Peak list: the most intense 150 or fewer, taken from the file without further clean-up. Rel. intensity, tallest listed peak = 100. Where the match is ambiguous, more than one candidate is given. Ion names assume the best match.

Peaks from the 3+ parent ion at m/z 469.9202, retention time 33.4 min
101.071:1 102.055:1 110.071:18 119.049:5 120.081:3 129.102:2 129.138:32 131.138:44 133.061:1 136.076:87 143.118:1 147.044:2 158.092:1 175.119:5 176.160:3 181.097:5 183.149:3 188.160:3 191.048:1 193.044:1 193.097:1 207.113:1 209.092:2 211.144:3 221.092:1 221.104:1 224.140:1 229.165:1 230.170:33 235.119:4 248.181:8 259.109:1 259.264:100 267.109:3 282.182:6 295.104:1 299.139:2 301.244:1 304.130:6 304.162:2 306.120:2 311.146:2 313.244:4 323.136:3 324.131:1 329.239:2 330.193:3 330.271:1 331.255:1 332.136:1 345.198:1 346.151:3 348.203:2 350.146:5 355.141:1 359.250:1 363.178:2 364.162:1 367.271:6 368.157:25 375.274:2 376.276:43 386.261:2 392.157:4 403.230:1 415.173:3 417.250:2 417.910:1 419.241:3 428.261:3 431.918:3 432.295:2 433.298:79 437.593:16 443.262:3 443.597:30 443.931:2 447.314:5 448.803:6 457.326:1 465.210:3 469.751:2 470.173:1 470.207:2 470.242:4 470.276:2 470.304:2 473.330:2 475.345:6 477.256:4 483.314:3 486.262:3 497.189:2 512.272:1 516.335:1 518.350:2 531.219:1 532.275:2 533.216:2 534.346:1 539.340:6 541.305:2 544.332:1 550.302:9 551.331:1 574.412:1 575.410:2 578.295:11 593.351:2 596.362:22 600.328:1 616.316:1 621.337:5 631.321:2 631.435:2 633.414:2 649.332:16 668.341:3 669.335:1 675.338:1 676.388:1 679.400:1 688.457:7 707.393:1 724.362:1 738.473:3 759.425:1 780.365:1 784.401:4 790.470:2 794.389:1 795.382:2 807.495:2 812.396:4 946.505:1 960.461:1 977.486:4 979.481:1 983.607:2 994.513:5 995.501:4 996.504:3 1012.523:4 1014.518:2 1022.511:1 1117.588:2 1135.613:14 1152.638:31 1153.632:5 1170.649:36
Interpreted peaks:
376.276  y1 +K[TMT6plex]
433.298  y2 +G
596.362  y3 +Y
759.425  y4 +Y
368.157  b3 +TEH
465.210  b4 +P
578.295  b5 +L
649.332  b6 +A
812.396  b7 +Y
359.250  y1-NH3
350.146  b3-H2O
631.321  b6-H2O
794.389  b7-H2O
550.302  a5
621.337  a6
784.401  a7
282.182  PLA internal
346.151  EHP-H2O internal
348.203  HPL internal
364.162  EHP internal
419.241  HPLA internal
102.055  Imm-E
110.071  Imm-H
136.076  Imm-Y
230.170  intact tag
129.138  tag reporter
131.138  tag reporter
Matches:
#1 TEHPLAYYGK[TMT6plex] | secure
Formula: C63[13C]4H99N14[15N]O18
Calculated mass: 1406.7397 Da
Explained intensity: 48%
Bond coverage: 7 of 9
Protein: Phosphopentomutase (drm, P46353)
Protein's organism: Bacillus subtilis
Order not fixed by the main ion series: T1-H3

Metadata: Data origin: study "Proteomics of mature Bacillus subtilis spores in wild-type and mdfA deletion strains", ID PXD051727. The sample was obtained from Bacillus subtilis PY79. Experimental condition: strain: PY79; material: mature spores; extract: high pH reversed-phase peptide fraction; fraction: 2. The proteins underwent trypsin digestion. MS instrument: Orbitrap Fusion.